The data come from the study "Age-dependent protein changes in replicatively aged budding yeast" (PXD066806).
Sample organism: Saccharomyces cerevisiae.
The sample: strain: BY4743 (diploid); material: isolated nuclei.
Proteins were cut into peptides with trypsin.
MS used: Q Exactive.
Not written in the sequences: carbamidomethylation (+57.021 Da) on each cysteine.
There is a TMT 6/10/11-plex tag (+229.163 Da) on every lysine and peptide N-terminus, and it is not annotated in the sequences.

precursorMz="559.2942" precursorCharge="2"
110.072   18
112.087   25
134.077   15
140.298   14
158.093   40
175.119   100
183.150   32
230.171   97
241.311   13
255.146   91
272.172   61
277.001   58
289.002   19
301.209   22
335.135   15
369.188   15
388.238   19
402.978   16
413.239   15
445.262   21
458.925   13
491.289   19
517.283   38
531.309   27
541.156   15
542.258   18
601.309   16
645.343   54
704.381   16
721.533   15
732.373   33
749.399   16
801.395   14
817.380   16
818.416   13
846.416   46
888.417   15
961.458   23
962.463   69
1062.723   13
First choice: ASEQSNPR
Reliability: 0.99
Modifications: only the fixed ones
Chemical formula: C42[13C]4H77N14[15N]O17
Bond coverage: 7 of 7
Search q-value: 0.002
Protein: High-affinity glutamine permease (GNP1, P48813)
Location: 365-372
Protein's organism: Saccharomyces cerevisiae
Observed mass: 1116.574 Da
Peptide ends: one end was not made by the enzyme
Fragment annotation: 175.119: y1, 272.172: y2, 601.309: y5, 817.380: y7, 301.209: b1, 388.238: b2, 517.283: b3, 645.343: b4, 732.373: b5, 846.416: b6, 158.093: y1-NH3, 255.146: y2-NH3, 369.188: y3-NH3, 704.381: a5, 112.087: imm. R-NH3, 230.171: tag ion